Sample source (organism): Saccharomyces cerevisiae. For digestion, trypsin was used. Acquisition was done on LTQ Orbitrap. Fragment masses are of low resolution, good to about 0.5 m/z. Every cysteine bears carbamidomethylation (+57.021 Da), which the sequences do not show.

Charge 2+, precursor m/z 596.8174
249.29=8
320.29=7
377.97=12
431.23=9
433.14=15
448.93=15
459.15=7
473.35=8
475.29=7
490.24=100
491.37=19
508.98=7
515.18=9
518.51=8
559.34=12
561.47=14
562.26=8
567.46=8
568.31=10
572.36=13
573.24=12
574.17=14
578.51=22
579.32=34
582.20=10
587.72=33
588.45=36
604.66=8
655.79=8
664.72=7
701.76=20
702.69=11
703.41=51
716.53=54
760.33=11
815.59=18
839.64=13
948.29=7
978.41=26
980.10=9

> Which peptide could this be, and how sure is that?
VDYVIIGGNDK, almost certain

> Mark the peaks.
b3 at 377.97; y4 at 433.14; b4-H2O at 459.15; y5-NH3 at 473.35; y5 at 490.24; y5 isotope at 491.37; b5-H2O at 572.36; p-H2O^2 at 587.72; b6 at 703.41; y7 at 716.53; b7 at 760.33; y8 at 815.59; y9 at 978.41

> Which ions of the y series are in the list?
y4, y5, y7, y8 and y9.

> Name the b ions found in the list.
b3, b6 and b7.

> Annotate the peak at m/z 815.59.
The signal at m/z 815.59 is annotated y8: the last 8 residues (VIIGGNDK), charge 1+.

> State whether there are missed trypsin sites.
Missed sites: 0.